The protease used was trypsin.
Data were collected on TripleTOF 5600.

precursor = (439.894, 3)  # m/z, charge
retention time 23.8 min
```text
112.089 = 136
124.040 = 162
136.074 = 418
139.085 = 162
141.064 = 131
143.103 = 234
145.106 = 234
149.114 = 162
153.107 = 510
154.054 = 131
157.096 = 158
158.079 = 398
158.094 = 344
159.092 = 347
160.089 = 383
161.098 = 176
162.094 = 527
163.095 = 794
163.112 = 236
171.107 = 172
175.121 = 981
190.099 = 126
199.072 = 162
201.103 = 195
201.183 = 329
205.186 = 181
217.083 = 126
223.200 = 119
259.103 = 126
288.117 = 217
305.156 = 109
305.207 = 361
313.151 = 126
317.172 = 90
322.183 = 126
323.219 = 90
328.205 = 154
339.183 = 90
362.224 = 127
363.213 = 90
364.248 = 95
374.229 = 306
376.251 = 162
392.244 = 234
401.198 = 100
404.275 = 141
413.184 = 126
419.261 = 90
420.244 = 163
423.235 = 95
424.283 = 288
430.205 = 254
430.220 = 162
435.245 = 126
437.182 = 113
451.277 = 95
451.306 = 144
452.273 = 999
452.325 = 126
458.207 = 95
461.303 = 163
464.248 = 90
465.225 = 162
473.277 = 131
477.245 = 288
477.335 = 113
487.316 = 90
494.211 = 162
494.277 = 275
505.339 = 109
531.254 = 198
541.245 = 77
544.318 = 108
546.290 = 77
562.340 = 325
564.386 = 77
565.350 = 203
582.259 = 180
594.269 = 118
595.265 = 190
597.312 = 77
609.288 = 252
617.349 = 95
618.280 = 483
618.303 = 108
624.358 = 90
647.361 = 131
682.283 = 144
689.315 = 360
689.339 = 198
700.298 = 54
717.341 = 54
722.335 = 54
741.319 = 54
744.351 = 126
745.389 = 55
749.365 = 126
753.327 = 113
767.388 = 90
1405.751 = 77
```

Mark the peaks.
175.121 y1, 437.182 y3, 494.211 y4, 595.265 y5, 682.283 y6, 753.327 y7, 452.273 b1, 158.094 y1-17, 430.205 y4-64, 531.254 y5-64, 424.283 a1, 112.089 Imm-R-17

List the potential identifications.
- (itraq8)-FIASTGM(ox)DR, 0.98

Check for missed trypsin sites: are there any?
Count: 0.